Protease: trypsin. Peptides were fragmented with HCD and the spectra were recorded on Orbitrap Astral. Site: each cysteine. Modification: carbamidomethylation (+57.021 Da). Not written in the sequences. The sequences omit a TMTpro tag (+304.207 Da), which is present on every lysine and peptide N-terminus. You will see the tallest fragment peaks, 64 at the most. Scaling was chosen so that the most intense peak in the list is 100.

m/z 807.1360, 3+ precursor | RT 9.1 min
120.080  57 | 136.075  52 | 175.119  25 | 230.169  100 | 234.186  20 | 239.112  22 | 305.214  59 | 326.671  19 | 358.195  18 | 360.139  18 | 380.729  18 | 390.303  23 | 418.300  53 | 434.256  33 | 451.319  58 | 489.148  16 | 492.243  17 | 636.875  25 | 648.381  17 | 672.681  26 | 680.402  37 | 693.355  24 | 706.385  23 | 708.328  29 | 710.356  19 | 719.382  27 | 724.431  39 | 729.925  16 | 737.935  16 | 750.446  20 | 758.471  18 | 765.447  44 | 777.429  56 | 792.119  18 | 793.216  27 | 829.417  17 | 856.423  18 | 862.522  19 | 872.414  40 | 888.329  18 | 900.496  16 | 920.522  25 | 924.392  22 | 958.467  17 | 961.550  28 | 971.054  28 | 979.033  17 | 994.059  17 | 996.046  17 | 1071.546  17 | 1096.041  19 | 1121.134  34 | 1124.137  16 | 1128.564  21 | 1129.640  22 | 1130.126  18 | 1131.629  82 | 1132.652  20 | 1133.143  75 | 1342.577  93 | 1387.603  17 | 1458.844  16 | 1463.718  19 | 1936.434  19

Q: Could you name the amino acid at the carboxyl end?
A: Lysine, K.

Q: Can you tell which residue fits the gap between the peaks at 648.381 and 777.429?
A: It works out to 129.048, which fits glutamate (E) (residue mass 129.043).

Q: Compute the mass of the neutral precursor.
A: 2418.386 Da, the result of (m/z minus 1.00728) times 3.

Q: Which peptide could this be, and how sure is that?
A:
- ITEELAVSMKEEK	confident

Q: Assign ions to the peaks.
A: 305.214 tag ion, 360.139 TEE internal, 390.303 a1, 418.300 b1, 451.319 y1, 636.875 y5^2, 648.381 b3, 729.925 y7^2, 750.446 VSMK internal, 765.447 y8^2, 777.429 b4, 920.522 b11^2, 961.550 b6, 1129.640 b8-18, 1458.844 y7